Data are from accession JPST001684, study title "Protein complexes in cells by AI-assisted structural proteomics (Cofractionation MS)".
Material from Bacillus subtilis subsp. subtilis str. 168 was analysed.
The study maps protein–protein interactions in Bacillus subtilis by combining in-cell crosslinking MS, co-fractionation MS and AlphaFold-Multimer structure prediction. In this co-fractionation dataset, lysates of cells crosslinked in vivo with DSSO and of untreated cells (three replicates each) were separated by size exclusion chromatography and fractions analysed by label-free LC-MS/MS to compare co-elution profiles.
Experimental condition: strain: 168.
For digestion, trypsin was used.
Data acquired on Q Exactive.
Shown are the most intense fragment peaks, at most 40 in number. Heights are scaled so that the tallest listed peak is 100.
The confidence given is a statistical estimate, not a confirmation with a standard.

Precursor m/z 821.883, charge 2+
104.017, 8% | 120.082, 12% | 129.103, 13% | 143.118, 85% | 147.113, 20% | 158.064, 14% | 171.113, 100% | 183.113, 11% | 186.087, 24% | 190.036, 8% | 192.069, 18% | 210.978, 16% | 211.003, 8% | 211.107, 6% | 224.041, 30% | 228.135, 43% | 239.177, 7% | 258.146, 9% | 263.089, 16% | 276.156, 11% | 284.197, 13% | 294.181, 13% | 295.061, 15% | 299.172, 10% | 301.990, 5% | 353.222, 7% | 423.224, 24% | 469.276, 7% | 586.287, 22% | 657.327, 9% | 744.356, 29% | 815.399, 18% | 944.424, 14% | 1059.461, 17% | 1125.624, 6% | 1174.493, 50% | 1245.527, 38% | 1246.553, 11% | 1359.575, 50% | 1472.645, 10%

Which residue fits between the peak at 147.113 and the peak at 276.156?
With a residue mass of 129.043, glutamate (E) matches the gap of 129.043.

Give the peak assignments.
y1 147.113
y2 276.156
y3 423.224
y4 586.287
y5 657.327
y6 744.356
y7 815.399
y8 944.424
y9 1059.461
y10 1174.493
y11 1245.527
y12 1359.575
y13 1472.645
b2 171.113
b3 284.197
b5 469.276
y1-18 129.103
y2-18 258.146
a2 143.118
int NA 186.087
int LN 228.135
int LNA 299.172
imm F 120.082

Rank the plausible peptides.
AVLNADDEASAYFEK
Estimated confidence: 99%

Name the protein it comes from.
UDP-N-acetylmuramoyl-L-alanyl-D-glutamate--2,6-diaminopimelate ligase (murE, Q03523), residues 237 to 251.

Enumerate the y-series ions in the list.
y1, y2, y3, y4, y5, y6, y7, y8, y9, y10, y11, y12 and y13.

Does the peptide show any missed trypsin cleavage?
It has none.

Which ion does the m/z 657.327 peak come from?
m/z 657.327 is y5: the last 5 residues (AYFEK), charge 1+.